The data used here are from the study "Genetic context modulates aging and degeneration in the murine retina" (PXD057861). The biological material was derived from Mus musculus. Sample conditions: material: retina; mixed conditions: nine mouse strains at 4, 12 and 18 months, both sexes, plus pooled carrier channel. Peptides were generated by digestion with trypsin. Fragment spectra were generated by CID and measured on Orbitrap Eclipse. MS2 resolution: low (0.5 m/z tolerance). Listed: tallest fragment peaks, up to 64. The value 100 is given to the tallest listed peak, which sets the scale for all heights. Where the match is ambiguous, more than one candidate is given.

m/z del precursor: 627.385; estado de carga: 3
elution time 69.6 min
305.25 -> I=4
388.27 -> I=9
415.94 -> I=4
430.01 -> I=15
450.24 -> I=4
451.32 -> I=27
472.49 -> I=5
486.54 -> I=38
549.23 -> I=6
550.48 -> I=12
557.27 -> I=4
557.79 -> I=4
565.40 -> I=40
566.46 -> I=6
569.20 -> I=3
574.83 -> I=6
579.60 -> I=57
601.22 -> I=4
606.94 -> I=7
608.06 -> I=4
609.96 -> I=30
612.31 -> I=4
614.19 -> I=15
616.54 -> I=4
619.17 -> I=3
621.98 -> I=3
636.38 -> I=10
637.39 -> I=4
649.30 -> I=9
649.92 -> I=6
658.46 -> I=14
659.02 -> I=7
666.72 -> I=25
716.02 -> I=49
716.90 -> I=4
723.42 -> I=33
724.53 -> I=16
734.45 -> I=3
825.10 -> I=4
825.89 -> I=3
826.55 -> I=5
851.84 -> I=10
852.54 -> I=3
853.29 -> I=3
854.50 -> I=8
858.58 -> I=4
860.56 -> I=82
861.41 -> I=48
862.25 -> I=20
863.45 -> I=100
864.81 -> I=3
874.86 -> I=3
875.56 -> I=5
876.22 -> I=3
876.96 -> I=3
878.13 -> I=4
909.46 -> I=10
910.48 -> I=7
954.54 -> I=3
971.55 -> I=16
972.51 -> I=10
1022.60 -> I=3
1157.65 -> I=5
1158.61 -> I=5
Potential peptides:
#1 [TMTpro]-RGQVLLWSANK[TMTpro]: firm, 99%
PTMs: a TMTpro tag on the N-terminus and a TMTpro tag on K11 | Theoretical neutral mass: 1879.1289 Da | Neutral mass: 1879.133 Da
Labelled peaks:
305.25 -> I=4 [?]
388.27 -> I=9 [?]
415.94 -> I=4 [?]
430.01 -> I=15 [b5++]
450.24 -> I=4 [?]
451.32 -> I=27 [y1]
472.49 -> I=5 [?]
486.54 -> I=38 [b6++]
549.23 -> I=6 [?]
550.48 -> I=12 [?]
557.27 -> I=4 [?]
557.79 -> I=4 [?]
565.40 -> I=40 [y2]
566.46 -> I=6 [y2 M+1]
569.20 -> I=3 [?]
574.83 -> I=6 [?]
579.60 -> I=57 [b7++]
601.22 -> I=4 [?]
606.94 -> I=7 [?]
608.06 -> I=4 [?]
609.96 -> I=30 [?]
612.31 -> I=4 [?]
614.19 -> I=15 [b8-H2O++ or b8-NH3++]
616.54 -> I=4 [?]
619.17 -> I=3 [?]
621.98 -> I=3 [?]
636.38 -> I=10 [y3]
637.39 -> I=4 [y3 M+1]
649.30 -> I=9 [b9-H2O++]
649.92 -> I=6 [?]
658.46 -> I=14 [b9++]
659.02 -> I=7 [?]
666.72 -> I=25 [?]
716.02 -> I=49 [?]
716.90 -> I=4 [?]
723.42 -> I=33 [y4]
724.53 -> I=16 [y4 M+1]
734.45 -> I=3 [?]
825.10 -> I=4 [?]
825.89 -> I=3 [?]
826.55 -> I=5 [?]
851.84 -> I=10 [?]
852.54 -> I=3 [?]
853.29 -> I=3 [?]
854.50 -> I=8 [?]
858.58 -> I=4 [b5]
860.56 -> I=82 [?]
861.41 -> I=48 [?]
862.25 -> I=20 [?]
863.45 -> I=100 [?]
864.81 -> I=3 [?]
874.86 -> I=3 [?]
875.56 -> I=5 [?]
876.22 -> I=3 [?]
876.96 -> I=3 [?]
878.13 -> I=4 [?]
909.46 -> I=10 [y5]
910.48 -> I=7 [y5 M+1]
954.54 -> I=3 [?]
971.55 -> I=16 [b6]
972.51 -> I=10 [b6 M+1]
1022.60 -> I=3 [y6]
1157.65 -> I=5 [b7]
1158.61 -> I=5 [?]